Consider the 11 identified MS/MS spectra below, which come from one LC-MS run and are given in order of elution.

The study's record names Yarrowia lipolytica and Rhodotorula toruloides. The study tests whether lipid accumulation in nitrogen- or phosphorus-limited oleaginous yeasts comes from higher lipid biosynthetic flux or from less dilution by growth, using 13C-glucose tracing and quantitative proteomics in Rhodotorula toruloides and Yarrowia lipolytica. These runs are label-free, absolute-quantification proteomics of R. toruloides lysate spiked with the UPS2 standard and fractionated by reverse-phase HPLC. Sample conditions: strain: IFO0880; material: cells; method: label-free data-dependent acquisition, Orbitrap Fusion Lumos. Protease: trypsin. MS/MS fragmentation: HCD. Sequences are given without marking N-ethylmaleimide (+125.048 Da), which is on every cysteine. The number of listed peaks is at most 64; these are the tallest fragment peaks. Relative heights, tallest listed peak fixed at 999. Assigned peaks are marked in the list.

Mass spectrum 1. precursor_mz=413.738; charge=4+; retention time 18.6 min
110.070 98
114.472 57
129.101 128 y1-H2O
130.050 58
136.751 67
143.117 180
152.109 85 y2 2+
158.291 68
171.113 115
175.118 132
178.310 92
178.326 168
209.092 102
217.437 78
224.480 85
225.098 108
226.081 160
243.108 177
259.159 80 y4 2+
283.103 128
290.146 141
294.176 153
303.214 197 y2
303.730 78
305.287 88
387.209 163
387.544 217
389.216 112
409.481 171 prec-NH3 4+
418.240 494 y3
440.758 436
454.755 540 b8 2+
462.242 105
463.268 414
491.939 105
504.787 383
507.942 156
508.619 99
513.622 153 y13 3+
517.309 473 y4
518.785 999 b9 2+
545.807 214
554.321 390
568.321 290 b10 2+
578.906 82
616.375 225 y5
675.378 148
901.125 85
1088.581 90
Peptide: LDRNGRPVQVVDRK
Estimated probability: 90%
Chemical formula: C69H122N26O21
Intensity explained: 41%

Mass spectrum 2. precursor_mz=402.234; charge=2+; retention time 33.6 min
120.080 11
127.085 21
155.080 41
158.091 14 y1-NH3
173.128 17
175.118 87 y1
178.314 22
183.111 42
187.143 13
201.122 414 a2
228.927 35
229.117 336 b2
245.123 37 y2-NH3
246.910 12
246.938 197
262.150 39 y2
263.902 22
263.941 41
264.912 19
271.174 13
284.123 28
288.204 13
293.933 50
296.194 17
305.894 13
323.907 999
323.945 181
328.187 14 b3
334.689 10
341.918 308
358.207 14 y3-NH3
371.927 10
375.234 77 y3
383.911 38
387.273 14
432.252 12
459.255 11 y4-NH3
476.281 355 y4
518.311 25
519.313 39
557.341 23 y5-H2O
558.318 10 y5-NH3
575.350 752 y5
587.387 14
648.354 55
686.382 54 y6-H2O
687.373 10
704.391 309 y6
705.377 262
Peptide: VEVTLSR
Estimated probability: 99%
Chemical formula: C34H62N10O12
Intensity explained: 49%

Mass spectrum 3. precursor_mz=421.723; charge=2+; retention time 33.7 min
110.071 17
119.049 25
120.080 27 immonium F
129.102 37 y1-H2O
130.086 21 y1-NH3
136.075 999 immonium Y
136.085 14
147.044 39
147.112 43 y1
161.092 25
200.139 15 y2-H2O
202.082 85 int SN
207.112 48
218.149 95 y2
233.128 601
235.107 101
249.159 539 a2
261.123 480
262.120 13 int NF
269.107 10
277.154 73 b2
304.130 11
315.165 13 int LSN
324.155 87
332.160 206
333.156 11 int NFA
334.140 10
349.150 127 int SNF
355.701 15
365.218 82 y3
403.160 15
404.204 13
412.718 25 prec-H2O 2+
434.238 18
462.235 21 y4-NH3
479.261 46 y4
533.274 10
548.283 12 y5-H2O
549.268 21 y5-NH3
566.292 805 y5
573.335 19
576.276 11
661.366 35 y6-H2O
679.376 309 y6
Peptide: YLSNFAK
Estimated probability: 99%
Chemical formula: C40H59N9O11
Intensity explained: 66%

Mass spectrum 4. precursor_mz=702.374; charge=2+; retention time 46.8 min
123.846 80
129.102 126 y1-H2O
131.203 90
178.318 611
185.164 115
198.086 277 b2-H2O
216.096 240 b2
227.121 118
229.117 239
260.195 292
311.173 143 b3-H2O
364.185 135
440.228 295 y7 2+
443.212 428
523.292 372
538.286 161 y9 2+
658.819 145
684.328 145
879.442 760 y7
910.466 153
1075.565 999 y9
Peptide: NTIPVPPHWSQK
Estimated probability: 90%
Chemical formula: C65H98N18O17
Intensity explained: 51%

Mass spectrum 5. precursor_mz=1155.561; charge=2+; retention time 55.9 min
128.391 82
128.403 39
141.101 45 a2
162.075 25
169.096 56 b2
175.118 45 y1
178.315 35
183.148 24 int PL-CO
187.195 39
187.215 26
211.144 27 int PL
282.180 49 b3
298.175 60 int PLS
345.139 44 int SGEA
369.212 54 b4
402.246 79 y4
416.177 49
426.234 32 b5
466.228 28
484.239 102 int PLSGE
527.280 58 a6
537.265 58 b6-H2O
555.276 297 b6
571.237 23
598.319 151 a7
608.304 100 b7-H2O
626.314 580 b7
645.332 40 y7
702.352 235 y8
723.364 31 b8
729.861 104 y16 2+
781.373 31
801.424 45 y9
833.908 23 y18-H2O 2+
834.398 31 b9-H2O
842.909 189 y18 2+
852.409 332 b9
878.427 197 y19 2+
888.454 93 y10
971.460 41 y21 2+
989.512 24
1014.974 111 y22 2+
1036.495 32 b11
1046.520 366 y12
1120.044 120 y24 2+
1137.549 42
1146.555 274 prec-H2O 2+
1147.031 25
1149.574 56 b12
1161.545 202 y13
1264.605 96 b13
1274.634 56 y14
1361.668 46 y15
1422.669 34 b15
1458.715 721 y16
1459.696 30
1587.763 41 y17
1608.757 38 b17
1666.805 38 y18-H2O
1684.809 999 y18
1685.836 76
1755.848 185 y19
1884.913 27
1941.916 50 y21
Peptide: APLSGEAPEPSIDGTSVGGGEGGIR
Estimated probability: 99%
Chemical formula: C96H156N28O38
Intensity explained: 92%

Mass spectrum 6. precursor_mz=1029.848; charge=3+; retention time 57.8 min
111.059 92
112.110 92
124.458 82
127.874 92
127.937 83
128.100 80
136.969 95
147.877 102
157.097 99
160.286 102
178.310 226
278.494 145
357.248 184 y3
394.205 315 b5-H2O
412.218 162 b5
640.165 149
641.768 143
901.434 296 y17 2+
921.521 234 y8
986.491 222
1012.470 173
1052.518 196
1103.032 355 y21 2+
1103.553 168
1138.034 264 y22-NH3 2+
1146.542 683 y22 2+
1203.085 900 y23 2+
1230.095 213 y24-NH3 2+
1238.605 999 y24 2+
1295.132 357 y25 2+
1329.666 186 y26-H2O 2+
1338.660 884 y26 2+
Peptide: GGPSLSLALSTNTSPNGHSTTADGEQIHPLK
Estimated probability: 90%
Chemical formula: C130H211N39O48
Intensity explained: 72%

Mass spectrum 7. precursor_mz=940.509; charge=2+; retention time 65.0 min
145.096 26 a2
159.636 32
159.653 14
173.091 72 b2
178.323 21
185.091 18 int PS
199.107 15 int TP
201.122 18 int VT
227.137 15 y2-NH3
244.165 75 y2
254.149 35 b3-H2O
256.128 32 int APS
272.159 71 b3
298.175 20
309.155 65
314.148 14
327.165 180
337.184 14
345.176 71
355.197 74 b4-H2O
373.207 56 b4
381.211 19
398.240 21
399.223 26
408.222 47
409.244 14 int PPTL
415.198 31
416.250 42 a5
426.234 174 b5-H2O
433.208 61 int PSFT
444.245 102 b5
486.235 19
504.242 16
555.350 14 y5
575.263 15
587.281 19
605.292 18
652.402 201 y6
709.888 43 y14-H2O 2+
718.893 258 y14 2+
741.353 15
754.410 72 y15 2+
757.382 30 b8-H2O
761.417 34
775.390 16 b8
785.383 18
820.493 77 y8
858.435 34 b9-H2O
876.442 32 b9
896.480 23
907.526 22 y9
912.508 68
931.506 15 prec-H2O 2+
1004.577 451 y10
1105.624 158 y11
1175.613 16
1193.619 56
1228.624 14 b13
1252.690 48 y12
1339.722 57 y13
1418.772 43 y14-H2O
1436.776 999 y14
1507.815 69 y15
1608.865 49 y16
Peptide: TAVTAPSFTPSPAPPTLPK
Estimated probability: 99%
Chemical formula: C87H138N20O26
Intensity explained: 80%

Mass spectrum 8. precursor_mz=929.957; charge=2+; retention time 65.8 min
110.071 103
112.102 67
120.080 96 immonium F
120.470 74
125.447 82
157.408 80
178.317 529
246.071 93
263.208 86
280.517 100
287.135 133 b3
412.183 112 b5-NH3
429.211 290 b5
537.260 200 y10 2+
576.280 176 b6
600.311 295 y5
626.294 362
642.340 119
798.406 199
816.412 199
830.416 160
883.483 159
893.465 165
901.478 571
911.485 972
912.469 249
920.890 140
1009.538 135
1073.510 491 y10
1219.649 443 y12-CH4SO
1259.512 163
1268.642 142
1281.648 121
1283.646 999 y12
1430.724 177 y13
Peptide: SAQAAFPIPAGM[Oxidation]TAEQPR
Estimated probability: 90%
Chemical formula: C80H127N23O26S
Intensity explained: 40%

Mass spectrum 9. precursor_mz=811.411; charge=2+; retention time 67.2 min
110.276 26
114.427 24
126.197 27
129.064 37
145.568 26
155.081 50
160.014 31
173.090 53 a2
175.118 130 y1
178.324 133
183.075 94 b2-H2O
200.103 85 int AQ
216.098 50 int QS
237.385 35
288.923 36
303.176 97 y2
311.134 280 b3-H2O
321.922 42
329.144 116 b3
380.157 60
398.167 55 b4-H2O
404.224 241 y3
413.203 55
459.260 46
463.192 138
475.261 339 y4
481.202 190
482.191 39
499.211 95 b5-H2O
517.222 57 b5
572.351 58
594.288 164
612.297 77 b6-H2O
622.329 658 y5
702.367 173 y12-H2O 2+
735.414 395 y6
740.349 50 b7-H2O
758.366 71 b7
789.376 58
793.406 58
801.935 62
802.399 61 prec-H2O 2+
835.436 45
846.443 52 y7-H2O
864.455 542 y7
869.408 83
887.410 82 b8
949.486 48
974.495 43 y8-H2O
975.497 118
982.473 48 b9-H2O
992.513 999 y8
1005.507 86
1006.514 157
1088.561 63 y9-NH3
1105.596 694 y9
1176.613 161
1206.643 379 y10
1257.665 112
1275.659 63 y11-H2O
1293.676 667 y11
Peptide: EAQSTLQEIFATQR
Estimated probability: 99%
Chemical formula: C69H112N20O25
Intensity explained: 76%

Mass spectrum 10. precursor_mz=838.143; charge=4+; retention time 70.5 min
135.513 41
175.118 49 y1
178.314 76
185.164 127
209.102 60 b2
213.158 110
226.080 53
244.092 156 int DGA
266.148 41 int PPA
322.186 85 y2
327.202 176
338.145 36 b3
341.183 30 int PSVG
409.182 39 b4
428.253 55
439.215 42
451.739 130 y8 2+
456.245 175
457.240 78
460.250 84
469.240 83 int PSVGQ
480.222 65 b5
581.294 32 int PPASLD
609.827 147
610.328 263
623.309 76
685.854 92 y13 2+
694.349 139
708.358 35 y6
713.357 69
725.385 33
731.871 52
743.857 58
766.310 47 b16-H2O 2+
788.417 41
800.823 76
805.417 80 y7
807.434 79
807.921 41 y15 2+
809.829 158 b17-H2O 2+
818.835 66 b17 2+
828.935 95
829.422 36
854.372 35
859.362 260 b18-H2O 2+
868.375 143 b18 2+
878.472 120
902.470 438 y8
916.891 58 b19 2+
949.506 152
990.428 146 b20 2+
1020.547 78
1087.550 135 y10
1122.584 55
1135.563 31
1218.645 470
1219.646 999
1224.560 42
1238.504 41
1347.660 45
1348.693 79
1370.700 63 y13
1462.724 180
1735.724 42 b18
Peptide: AHEAAPAMDHDGASTSSVPFPSVGQPPASLDFR
Estimated probability: 90%
Chemical formula: C145H217N41O49S
Intensity explained: 37%
Probably mixed in: VINEPTAAALAYGLDR, charge 2, m/z 837.44; its peaks: b2 213.16, b3 327.20, b4 456.25, y4 460.25, y5 623.31, y6 694.35, b7 725.39, y7 807.43, y8 878.47, y9 949.51, y10 1020.55, y12 1218.65

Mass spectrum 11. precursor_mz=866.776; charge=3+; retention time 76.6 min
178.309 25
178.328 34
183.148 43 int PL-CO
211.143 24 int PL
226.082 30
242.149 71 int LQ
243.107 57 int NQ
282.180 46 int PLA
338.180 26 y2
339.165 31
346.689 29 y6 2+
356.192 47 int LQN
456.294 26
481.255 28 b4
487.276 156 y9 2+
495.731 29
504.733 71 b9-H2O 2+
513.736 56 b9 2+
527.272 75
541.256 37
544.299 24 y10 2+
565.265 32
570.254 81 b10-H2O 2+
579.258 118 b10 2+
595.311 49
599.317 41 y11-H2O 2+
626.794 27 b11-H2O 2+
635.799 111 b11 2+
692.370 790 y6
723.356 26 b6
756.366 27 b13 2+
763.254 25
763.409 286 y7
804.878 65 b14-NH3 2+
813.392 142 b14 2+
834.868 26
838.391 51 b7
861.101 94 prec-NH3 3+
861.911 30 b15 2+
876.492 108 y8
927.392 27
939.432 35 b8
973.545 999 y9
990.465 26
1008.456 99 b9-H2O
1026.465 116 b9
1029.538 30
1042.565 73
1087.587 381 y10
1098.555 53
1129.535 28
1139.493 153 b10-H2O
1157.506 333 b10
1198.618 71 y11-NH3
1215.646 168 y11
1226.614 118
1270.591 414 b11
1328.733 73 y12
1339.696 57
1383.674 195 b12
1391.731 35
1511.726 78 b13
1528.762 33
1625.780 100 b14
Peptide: VMLHNQDTSMILQNPLAPGSLYR
Estimated probability: 99%
Chemical formula: C113H184N32O34S2
Intensity explained: 87%